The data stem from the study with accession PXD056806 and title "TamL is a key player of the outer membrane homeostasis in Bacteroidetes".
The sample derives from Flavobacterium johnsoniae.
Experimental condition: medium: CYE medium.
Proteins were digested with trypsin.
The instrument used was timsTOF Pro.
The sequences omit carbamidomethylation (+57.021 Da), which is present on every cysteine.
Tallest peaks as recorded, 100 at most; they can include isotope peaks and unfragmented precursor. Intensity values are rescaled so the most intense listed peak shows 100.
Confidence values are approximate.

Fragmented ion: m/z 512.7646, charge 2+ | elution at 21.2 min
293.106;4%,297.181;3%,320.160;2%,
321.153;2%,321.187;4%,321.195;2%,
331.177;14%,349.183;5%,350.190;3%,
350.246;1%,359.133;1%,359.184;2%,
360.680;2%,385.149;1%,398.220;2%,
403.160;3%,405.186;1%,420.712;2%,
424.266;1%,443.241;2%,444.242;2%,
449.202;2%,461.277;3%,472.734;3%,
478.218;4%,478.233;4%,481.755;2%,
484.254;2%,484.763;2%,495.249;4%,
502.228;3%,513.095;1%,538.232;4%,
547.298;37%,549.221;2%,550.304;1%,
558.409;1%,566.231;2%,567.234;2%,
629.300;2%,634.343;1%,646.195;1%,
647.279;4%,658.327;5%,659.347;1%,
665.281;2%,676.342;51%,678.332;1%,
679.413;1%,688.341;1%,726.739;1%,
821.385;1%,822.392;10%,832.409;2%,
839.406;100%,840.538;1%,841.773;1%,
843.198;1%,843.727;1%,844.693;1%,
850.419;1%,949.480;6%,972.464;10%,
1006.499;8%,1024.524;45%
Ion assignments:
ion	m/z
y(4)	547.298
y(5)	676.342
y(6)	839.406
y(7)²⁺	484.254
b(3)	349.183
b(4)	478.233
b(7)	850.419
y(3)-NH3	443.241
y(5)-H2O	658.327
y(6)-H2O	821.385
y(6)-NH3	822.392
y(7)-H2O	949.480
b(3)-H2O	331.177
b(7)-H2O	832.409
a(3)	321.195
p	1024.524
ESW-H2O internal	385.149
ESW internal	403.160
ESWV internal	502.228
Leading candidate: GKYESWVR (confidence 0.99)
Chemical formula: C47H69N13O13
Monoisotopic mass: 1023.5138 Da
Precursor mass error: +0.8 ppm
Share of listed intensity explained: 74%
Bond coverage: 5 of 7
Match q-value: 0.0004
From protein: Susd and RagB outer membrane lipoprotein (SAMN05444388_10227, A0A1M5IBB6)